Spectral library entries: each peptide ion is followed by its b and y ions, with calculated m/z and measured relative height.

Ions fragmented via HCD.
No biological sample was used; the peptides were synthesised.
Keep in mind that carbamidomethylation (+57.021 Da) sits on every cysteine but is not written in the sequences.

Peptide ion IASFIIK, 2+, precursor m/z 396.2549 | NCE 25
147.113 5 y1
185.128 26 b2
260.197 13 y2
272.160 1 b3
304.194 1 y5++
373.281 5 y3
419.229 10 b4
520.349 5 y4
532.313 4 b5
607.381 78 y5
678.419 100 y6

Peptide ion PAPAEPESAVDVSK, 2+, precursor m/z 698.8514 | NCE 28
147.113 2 y1
169.097 18 b2
234.145 4 y2
266.150 1 b3
333.213 3 y3
337.187 4 b4
448.240 3 y4
466.230 13 b5
466.240 13 y9++
530.761 1 y10++
547.309 2 y5
614.806 100 y12++
618.346 1 y6
650.325 9 y13++
692.325 1 b7
705.378 2 y7
834.420 1 y8
850.394 1 b9
931.473 41 y9
949.463 1 b10
1060.516 7 y10
1064.490 2 b11
1131.553 4 y11
1163.558 1 b12
1228.606 11 y12
1299.643 1 y13

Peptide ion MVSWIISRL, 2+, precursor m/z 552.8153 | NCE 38
132.102 9 y1
231.116 22 b2
318.148 7 b3
375.235 15 y3
488.319 46 y4
601.403 46 y5
787.482 23 y6
874.515 100 y7
973.583 10 y8

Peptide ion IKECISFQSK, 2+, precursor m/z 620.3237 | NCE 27
147.113 6 y1
234.145 15 y2
242.186 31 b2
362.203 6 y3
371.229 15 b3
435.213 1 y7++
499.734 1 y8++
503.755 1 b8++
509.272 7 y4
531.260 5 b4
547.271 1 b9++
563.782 95 y9++
596.304 29 y5
644.344 8 b5
709.388 11 y6
731.376 3 b6
869.419 29 y7
878.444 3 b7
998.461 100 y8
1006.503 6 b8
1093.535 3 b9
1126.556 4 y9

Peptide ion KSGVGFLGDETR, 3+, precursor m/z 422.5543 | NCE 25
175.119 2 y1
203.108 1 y3++
215.126 1 b5++
216.134 1 b2
260.622 2 y4++
273.156 1 b3
276.167 12 y2
288.661 1 b6++
289.132 3 y5++
345.203 1 b7++
345.674 7 y6++
372.224 2 b4
373.713 1 b8++
405.209 16 y3
419.209 1 y7++
429.246 14 b5
520.236 15 y4
525.764 1 y10++
576.314 76 b6
577.258 100 y5
689.398 4 b7
690.342 8 y6
746.420 1 b8
837.410 1 y7
861.446 1 b9
894.432 1 y8